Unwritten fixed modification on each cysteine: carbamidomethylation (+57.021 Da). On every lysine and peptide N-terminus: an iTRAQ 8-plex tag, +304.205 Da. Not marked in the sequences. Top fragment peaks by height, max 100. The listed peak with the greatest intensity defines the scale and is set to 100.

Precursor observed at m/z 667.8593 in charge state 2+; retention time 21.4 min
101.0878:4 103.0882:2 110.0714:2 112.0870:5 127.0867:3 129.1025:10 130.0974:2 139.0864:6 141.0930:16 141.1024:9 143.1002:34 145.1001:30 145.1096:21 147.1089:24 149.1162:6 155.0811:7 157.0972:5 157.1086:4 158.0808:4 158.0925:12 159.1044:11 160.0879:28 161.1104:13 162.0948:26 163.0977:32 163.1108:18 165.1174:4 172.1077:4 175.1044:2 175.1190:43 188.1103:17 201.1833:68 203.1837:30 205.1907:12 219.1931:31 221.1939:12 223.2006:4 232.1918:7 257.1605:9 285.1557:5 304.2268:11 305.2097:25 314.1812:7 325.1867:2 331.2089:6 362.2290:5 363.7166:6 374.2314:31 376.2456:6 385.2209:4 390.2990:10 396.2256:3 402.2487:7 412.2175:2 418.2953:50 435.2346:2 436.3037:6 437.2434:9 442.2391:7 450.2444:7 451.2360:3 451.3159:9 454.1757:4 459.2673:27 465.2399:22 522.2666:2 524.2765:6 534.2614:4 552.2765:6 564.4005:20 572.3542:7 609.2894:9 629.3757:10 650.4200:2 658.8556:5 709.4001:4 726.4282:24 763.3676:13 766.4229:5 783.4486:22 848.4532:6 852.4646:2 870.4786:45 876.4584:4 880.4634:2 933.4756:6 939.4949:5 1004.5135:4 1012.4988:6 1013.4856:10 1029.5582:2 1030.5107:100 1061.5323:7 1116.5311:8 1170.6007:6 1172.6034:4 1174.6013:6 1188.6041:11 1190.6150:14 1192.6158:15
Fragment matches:
* 175.1190 = y1
* 331.2089 = y3
* 402.2487 = y4
* 459.2673 = y5
* 572.3542 = y6
* 629.3757 = y7
* 726.4282 = y8
* 363.7166 = y8 2+
* 783.4486 = y9
* 870.4786 = y10
* 465.2399 = b1
* 552.2765 = b2
* 609.2894 = b3
* 763.3676 = b5
* 876.4584 = b6
* 933.4756 = b7
* 1004.5135 = b8
* 1061.5323 = b9
* 157.1086 = y1-H2O
* 158.0925 = y1-NH3
* 257.1605 = y2-NH3
* 314.1812 = y3-NH3
* 385.2209 = y4-NH3
* 442.2391 = y5-NH3
* 709.4001 = y8-NH3
* 766.4229 = y9-NH3
* 852.4646 = y10-H2O
* 534.2614 = b2-H2O
* 437.2434 = a1
* 524.2765 = a2
* 658.8556 = precursor-H2O 2+
* 285.1557 = internal GAGV
* 325.1867 = internal GPGL
* 396.2256 = internal PGLGA
* 112.0870 = immonium R-NH3
Match: CSGPGLGAGVR
Confidence: 99%
Lower-ranked matches: none found
Molecular formula: C48[13C]7H95N18[15N]O17S
Backbone bonds with an ion: 10 of 10
Source protein: Filamin-C (FLNC, Q14315)
Location: 1448-1458
Organism: Homo sapiens

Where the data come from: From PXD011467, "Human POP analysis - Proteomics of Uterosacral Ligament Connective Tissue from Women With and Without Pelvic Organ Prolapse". Species: Homo sapiens. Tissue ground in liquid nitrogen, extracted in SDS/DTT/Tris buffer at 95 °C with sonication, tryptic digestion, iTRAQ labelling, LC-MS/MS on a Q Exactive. Sample conditions: material: uterosacral ligament connective tissue. Digestion enzyme: trypsin. Analysis was carried out on Q Exactive.